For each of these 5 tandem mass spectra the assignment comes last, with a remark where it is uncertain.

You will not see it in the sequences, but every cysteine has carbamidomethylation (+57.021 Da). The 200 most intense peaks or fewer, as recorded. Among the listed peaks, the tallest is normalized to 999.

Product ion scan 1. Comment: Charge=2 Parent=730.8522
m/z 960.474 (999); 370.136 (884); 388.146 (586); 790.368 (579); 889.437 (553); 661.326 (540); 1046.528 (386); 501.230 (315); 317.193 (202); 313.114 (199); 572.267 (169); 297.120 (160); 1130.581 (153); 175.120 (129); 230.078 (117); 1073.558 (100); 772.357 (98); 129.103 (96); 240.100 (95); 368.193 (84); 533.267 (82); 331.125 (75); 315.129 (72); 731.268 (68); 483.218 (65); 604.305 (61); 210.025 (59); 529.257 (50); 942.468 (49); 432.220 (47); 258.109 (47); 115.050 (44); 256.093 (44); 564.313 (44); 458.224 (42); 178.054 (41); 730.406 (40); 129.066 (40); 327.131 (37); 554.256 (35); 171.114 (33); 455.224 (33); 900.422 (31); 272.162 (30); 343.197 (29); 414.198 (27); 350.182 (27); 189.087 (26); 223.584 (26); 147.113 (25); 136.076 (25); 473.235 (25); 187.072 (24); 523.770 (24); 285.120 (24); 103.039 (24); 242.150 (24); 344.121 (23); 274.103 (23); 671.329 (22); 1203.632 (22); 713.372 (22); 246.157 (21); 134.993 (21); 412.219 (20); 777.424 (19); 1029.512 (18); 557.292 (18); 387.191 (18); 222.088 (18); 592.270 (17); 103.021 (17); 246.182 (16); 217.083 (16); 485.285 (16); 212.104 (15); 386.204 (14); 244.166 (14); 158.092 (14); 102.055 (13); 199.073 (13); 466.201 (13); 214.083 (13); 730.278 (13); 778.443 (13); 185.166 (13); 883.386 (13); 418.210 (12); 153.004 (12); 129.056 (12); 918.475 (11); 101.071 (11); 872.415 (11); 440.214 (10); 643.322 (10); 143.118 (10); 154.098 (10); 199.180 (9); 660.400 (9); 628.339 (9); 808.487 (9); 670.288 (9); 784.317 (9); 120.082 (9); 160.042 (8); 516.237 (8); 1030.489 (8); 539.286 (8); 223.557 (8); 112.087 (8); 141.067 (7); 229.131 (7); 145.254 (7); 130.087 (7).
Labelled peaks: -
Best hit: none found
Neutral mass: 1459.690 Da

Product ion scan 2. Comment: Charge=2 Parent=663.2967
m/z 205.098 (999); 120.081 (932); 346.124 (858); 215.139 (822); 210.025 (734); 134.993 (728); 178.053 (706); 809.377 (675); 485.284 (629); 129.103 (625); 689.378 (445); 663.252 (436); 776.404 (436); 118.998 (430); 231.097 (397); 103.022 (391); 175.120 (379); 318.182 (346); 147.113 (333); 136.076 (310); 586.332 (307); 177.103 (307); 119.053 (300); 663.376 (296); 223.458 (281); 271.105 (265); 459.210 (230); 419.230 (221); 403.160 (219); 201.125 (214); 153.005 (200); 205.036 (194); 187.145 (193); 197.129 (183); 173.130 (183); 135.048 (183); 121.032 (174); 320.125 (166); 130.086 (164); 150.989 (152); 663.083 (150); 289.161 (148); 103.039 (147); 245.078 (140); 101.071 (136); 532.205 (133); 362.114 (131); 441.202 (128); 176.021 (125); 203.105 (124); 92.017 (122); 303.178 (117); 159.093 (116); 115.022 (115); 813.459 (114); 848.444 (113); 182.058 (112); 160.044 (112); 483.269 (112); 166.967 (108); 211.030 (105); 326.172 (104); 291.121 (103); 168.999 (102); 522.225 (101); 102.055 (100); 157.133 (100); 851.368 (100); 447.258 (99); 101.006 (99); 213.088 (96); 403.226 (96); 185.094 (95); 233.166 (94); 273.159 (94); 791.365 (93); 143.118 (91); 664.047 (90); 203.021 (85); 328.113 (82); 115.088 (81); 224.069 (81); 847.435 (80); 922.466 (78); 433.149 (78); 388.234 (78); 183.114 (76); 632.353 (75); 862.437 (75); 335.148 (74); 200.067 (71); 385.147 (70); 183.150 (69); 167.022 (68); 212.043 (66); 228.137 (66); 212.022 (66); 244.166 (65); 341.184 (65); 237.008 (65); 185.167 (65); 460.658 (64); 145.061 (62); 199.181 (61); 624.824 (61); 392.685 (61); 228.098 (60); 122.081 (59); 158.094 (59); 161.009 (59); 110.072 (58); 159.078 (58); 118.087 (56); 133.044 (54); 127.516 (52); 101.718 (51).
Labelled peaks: -
Best hit: no confident match
Neutral mass: 1324.579 Da

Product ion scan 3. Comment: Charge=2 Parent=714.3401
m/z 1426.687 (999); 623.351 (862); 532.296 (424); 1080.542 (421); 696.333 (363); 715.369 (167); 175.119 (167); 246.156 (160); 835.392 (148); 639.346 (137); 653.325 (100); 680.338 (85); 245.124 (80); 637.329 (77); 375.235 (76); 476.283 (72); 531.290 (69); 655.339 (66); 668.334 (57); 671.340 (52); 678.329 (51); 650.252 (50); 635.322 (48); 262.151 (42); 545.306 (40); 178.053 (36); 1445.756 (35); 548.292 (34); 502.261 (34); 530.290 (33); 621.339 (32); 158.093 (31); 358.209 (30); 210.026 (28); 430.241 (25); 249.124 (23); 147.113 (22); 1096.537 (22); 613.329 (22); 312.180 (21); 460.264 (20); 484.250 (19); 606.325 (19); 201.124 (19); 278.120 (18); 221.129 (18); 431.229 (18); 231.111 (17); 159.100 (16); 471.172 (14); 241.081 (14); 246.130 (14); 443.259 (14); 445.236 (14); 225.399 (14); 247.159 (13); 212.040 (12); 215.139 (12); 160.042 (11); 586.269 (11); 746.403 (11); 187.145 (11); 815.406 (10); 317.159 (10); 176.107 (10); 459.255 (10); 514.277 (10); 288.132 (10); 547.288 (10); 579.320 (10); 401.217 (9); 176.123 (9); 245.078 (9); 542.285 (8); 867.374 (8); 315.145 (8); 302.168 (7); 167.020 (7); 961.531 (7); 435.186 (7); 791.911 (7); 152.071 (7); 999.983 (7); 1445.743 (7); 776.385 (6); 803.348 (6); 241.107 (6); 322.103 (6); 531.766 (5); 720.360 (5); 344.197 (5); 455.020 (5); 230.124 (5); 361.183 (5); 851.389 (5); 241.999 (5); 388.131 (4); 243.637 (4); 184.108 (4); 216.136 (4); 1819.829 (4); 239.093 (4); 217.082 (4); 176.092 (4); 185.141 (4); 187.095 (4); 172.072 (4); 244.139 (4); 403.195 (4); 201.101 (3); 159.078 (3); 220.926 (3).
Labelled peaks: -
Best hit: no confident match
Neutral mass: 1426.666 Da

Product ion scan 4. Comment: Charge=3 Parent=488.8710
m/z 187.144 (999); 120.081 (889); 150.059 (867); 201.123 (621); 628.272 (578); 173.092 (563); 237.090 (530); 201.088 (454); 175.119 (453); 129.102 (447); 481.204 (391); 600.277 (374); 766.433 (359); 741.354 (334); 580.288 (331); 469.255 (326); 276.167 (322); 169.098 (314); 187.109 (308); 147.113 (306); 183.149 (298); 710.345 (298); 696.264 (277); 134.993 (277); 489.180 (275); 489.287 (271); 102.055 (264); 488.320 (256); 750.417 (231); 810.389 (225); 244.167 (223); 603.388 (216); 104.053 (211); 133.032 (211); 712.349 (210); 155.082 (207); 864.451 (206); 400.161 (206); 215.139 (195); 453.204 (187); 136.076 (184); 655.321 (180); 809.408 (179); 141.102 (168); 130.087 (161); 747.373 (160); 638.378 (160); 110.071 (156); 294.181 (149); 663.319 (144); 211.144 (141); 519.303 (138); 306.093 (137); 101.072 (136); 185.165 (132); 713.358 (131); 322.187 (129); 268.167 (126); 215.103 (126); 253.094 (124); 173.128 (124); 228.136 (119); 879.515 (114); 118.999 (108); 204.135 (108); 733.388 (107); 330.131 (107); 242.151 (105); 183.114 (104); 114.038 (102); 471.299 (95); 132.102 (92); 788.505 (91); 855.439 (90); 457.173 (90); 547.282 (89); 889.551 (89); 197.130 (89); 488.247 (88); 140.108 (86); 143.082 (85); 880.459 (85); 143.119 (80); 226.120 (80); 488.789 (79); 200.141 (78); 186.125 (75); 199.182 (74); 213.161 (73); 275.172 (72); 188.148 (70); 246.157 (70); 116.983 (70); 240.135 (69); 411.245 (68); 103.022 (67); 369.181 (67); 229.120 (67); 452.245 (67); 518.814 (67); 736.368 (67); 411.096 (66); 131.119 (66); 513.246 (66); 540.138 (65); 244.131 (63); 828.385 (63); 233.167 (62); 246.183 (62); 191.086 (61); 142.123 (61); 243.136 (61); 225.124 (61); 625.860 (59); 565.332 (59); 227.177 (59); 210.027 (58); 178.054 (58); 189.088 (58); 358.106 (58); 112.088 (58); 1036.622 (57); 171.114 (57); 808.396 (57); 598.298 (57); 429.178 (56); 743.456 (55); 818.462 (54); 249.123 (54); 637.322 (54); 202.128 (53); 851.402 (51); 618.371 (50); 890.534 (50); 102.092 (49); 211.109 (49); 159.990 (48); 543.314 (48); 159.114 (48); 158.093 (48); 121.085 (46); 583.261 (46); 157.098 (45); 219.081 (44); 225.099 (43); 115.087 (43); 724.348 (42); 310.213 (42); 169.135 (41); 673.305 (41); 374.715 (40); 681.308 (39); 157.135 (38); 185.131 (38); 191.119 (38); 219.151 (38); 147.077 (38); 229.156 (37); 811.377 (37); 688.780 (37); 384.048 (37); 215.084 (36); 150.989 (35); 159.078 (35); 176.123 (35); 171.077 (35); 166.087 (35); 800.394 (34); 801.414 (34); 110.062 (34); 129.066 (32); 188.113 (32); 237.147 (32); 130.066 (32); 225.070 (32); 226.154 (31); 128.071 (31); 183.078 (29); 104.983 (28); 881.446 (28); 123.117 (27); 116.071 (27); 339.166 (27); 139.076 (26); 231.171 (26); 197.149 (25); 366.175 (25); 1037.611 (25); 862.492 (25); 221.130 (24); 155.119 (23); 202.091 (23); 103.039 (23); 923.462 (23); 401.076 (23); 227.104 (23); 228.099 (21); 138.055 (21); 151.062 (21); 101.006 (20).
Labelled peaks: -
Best hit: unassigned
Neutral mass: 1463.591 Da

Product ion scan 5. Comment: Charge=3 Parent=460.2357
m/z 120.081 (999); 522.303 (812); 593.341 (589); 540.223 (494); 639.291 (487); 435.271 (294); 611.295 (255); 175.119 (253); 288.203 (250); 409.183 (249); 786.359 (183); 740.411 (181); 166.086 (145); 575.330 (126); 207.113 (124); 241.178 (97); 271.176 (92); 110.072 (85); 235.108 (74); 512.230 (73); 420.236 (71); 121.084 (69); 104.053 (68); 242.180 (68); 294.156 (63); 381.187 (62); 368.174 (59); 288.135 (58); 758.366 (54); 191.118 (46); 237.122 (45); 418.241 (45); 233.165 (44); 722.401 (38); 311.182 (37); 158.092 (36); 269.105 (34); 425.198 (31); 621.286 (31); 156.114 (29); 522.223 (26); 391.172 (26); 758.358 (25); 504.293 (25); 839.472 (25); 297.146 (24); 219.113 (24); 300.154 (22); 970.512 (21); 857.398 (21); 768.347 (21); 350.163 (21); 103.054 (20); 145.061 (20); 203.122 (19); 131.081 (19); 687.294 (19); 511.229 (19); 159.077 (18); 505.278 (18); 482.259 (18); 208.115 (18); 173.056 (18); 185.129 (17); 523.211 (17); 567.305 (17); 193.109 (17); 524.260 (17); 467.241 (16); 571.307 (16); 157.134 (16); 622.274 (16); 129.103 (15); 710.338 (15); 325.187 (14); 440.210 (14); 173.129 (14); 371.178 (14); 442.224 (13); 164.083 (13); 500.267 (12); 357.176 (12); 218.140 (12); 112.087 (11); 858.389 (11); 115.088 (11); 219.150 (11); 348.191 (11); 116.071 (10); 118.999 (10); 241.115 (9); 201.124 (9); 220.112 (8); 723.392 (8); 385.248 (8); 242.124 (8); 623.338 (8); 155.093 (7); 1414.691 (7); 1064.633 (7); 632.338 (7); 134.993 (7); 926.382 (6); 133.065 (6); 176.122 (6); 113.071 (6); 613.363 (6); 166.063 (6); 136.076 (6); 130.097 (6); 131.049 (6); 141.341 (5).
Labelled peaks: -
Best hit: none found
Neutral mass: 1377.685 Da

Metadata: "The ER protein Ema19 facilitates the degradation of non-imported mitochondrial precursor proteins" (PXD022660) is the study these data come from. The study covers Chlamydomonas reinhardtii and Saccharomyces cerevisiae. Peptides were generated by digestion with trypsin. The instrument in this experiment was Q Exactive HF. Processing: isotope clusters collapsed and converted to charge 1; other peaks left as measured.